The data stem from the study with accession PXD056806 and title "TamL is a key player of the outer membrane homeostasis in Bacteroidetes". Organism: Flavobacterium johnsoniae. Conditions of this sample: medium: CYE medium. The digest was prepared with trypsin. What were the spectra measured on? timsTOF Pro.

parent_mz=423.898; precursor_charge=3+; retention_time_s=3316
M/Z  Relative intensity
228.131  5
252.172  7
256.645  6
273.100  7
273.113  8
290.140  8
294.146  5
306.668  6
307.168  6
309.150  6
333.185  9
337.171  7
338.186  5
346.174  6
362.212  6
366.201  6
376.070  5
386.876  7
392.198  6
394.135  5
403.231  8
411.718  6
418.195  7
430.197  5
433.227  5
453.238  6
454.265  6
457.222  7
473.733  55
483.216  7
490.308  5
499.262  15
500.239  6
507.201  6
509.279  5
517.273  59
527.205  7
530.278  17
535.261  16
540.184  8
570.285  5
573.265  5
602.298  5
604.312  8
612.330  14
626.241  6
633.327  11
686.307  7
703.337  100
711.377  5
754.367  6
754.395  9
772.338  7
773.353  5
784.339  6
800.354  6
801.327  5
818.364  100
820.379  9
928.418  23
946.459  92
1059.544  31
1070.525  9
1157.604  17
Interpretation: IPIKDGENIDR
Estimated probability: 99%
Modified residues: none | Bond coverage: 6 of 10 | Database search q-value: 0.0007 | Protein match: Small ribosomal subunit protein bS21 (rpsU, A5FIL0)
Peaks accounted for: 403.231: y3, 517.273: y4, 703.337: y6, 818.364: y7, 946.459: y8, 473.733: y8²⁺, 1059.544: y9, 530.278: y9²⁺, 499.262: y4-H2O, 686.307: y6-NH3, 800.354: y7-H2O, 570.285: y10-NH3²⁺, 430.197: int. KDGE, 454.265: int. PIKD